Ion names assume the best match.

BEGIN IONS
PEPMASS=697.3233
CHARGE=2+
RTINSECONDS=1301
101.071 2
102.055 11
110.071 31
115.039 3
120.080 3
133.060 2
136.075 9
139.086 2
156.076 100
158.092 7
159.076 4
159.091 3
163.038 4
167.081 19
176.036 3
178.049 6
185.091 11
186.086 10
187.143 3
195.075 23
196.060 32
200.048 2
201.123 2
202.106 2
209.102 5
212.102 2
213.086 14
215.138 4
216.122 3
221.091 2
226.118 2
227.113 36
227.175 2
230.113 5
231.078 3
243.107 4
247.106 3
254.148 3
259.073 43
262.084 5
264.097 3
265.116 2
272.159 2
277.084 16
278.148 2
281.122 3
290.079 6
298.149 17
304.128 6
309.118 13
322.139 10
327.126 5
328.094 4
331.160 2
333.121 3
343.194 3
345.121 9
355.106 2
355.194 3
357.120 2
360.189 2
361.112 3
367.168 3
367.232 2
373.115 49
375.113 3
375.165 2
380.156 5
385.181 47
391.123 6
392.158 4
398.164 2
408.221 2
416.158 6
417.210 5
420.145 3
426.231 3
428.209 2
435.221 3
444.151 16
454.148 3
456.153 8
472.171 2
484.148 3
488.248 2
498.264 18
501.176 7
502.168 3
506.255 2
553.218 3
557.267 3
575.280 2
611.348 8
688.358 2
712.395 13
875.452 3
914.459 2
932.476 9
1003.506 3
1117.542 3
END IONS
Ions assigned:
- y_1 +H, 156.076
- y_2 +A, 227.113
- y_3 +A, 298.149
- y_4 +S, 385.181
- y_5 +I, 498.264
- y_6 +L, 611.348
- y_7 +T, 712.395
- y_8 +Y, 875.452
- y_9 +G, 932.476
- y_10 +A, 1003.506
- b_2 +EM[+15.9949], 277.084
- b_3 +N, 391.123
- y_2-H2O, 209.102
- y_4-H2O, 367.168
- y_9-H2O, 914.459
- b_2-CH4SO, 213.086
- b_2-H2O, 259.073
- b_3-CH4SO, 327.126
- b_3-H2O, 373.115
- b_4-CH4SO, 398.164
- b_4-H2O, 444.151
- b_5-H2O, 501.176
- a_1, 102.055
- internal NA-CO, 158.092
- internal SA, 159.076
- internal NA, 186.086
- internal TL-CO, 187.143
- internal IS, 201.123
- internal SAA-H2O, 212.102
- internal TL, 215.138
- internal GY, 221.091
- internal LI, 227.175
- internal SAA, 230.113
- internal NAG, 243.107
- internal YT-H2O, 247.106
- internal ISA-H2O, 254.148
- internal M[+15.9949]N, 262.084
- internal YT, 265.116
- internal ISA, 272.159
- internal GYT-H2O, 304.128
- internal GYT, 322.139
- internal M[+15.9949]NA, 333.121
- internal ISAA, 343.194
- internal GYTL, 435.221
- Imm-H, 110.071
- Imm-Y, 136.075
Rank 1: EM[+15.9949]NAGYTLISAAH [very high]
Modifications: oxidation on M2 | Calculated mass: 1392.6344 Da | Intensity explained: 69% | Backbone bonds with an ion: 11 of 12 | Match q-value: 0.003 | Precursor neutral mass: 1392.632 Da | Specificity: one end was not made by the enzyme

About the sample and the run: The proteins had been digested by trypsin. Fragmented using HCD.